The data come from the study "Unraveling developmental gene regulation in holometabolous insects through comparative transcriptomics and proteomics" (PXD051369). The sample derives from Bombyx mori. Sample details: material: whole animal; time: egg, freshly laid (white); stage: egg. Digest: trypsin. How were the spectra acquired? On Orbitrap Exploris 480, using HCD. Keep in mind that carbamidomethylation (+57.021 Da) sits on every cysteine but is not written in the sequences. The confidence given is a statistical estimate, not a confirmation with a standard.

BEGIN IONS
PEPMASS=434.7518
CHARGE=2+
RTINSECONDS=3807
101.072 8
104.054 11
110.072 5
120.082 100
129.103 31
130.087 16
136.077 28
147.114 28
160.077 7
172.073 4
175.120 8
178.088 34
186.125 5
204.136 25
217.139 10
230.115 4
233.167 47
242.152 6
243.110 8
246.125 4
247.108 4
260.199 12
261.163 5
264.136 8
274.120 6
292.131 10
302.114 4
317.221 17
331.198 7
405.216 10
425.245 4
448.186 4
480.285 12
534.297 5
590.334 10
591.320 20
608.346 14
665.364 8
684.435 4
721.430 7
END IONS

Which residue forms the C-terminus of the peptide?
K, lysine.

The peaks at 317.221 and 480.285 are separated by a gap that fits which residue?
It works out to 163.064, which fits tyrosine (Y) (residue mass 163.063).

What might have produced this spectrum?
FIQYLGK
Assignment confidence: very strong

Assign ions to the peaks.
mz,ion
120.08,immonium F
233.17,a2
129.10,y1-H2O
147.11,y1
136.08,immonium Y
204.14,y2
591.32,y5-NH3
317.22,y3
130.09,y1-NH3
608.35,y5
480.29,y4
405.22,int IQY
292.13,int QY
101.07,immonium Q
264.14,int QY-CO
665.36,b5
721.43,y6
242.15,int IQ
186.13,y2-H2O
261.16,b2

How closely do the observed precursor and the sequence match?
Against the calculated m/z of 434.7500, the error is +4.1 ppm.